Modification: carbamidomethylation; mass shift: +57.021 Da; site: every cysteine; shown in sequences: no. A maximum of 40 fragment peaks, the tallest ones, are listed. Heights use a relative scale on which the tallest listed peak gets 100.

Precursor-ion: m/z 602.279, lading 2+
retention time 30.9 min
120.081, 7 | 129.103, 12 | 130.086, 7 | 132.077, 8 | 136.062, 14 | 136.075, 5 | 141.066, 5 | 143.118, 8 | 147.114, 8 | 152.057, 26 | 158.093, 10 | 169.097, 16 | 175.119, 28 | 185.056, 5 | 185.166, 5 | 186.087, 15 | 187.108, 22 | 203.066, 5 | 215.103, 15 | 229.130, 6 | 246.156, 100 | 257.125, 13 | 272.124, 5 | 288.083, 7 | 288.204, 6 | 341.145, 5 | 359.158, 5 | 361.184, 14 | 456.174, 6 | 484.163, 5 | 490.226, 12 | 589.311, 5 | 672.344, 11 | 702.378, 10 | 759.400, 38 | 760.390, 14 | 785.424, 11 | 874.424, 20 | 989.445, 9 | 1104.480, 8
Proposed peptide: VDDN[Deamidated]GVIEDAR (prob. 98%)
Mods: deamidation on N4 | Elemental formula: C48H78N14O22 | Calculated monoisotopic mass: 1202.5415 Da | Intensity explained: 58% | Cleavages seen: 9 of 10
Matched peaks: 246.156 -> y2; 759.400 -> y7; 175.119 -> y1; 187.108 -> a2; 874.424 -> y8; 215.103 -> b2; 361.184 -> y3; 490.226 -> y4; 158.093 -> y1-NH3; 702.378 -> y6; 989.445 -> y9; 1104.480 -> y10; 288.083 -> internal-DN[Deamidated]G; 229.130 -> y2-NH3; 272.124 -> internal-N[Deamidated]GV; 484.163 -> b5-H2O

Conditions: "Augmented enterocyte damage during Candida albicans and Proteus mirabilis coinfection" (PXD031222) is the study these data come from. Species listed for the study: Candida albicans and Proteus mirabilis HI4320. The study asks why coinfection of enterocytes with Candida albicans and Proteus mirabilis causes more host cell damage than either microbe alone. For proteomics, P. mirabilis was grown in plain cell culture medium (KBM) or in Candida-conditioned KBM (CCM) for 5 h. Bacterial pellets (proteome) and supernatants (secretome) were analysed to compare hemolysin HpmA abundance. Sample conditions: strain: HI4320; medium: KBM cell culture medium; treatment: none (unconditioned medium); time: 5 h. Peptides were generated by digestion with trypsin. MS/MS acquired on Q Exactive HF.